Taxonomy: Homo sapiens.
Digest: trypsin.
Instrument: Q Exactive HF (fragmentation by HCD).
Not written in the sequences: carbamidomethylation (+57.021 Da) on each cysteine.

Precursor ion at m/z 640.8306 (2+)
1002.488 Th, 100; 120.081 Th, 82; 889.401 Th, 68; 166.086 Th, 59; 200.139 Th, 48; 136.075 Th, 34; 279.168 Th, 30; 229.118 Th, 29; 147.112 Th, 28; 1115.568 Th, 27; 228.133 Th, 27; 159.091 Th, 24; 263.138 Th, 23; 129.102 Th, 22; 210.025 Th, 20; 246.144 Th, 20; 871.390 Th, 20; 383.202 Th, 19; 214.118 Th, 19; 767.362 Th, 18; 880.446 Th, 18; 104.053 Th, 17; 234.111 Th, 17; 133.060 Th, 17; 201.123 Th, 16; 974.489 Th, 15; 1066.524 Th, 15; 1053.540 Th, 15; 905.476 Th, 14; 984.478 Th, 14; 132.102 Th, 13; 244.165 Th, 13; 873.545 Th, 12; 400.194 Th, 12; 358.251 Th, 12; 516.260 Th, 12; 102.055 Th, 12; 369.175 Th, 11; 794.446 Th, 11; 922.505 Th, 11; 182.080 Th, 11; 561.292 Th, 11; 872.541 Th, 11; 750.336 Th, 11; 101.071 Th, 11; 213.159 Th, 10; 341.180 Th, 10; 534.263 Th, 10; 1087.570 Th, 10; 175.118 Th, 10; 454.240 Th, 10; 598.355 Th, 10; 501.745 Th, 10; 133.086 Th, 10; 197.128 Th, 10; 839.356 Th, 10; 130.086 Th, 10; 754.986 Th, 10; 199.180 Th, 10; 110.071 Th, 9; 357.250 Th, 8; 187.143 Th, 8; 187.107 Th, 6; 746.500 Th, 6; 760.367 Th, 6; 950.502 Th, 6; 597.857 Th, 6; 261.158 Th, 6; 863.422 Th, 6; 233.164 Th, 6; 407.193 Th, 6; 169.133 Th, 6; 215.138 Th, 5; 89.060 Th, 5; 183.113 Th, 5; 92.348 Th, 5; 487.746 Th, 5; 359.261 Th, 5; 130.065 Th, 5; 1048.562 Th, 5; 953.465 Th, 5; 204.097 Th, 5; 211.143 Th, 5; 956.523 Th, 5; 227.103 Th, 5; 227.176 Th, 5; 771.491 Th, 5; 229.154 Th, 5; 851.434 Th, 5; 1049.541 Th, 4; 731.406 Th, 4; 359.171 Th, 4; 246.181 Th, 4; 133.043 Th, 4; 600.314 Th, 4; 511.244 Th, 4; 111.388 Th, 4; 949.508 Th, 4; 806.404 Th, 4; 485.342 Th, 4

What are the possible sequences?
#1 EFTRPEEIIF	99%

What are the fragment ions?
a1 (102.055), imm F (120.081), y1 (166.086), y2-H2O (261.158), y2 (279.168), internal-RPE (383.202), b8^2 (501.745), b4-H2O (516.260), b4 (534.263), b6 (760.367), b7-H2O (871.390), b7 (889.401), a8 (974.489), b8-H2O (984.478), b8 (1002.488), a9 (1087.570), b9 (1115.568)

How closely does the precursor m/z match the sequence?
Error in ppm: +1.4 (calculated m/z 640.8297).

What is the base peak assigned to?
m/z 1002.488 is assigned as b8, that is, the first 8 residues (EFTRPEEI), charge 1+.

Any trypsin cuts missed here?
Missed sites: 0.

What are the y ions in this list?
y1 and y2.